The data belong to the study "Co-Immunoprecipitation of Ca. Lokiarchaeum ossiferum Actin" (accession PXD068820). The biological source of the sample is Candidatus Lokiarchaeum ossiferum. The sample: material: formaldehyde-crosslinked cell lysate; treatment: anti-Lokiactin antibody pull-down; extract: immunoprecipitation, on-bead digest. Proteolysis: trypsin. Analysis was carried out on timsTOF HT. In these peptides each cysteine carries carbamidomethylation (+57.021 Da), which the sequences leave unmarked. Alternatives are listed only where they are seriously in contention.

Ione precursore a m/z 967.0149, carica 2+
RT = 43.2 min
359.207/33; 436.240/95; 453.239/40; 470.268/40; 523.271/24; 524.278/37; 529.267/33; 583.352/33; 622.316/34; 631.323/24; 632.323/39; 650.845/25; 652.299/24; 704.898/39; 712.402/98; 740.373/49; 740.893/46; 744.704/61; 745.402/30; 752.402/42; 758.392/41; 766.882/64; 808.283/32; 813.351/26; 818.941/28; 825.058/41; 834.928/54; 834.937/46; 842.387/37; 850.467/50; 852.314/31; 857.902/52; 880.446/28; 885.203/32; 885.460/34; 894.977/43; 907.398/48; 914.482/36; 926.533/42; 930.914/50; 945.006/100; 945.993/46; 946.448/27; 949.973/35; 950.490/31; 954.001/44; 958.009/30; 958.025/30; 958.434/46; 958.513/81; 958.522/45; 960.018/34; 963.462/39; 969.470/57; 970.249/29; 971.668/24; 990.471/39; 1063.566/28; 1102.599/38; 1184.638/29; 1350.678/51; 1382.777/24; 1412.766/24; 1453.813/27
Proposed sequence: RLAELETLQENISSTTK (good)
Mods: none; Calculated mass: 1932.0164 Da; Explained intensity: 28%; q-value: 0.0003; Measured neutral mass: 1932.015 Da; Order not fixed by the main ion series: R1-E4, T7-L8, Q9-I12, S14-K17
Assigned peaks:
y4 436.240
y5 523.271
y12 1350.678
b4 470.268
b5 583.352
b6 712.402
b8 926.533
y9-NH3 990.471
y16-NH3^2 880.446
b4-NH3 453.239
b13-NH3^2 740.893
b15-NH3^2 834.928
b16-NH3^2 885.460
parent-H2O^2 958.009
parent-NH3^2 958.513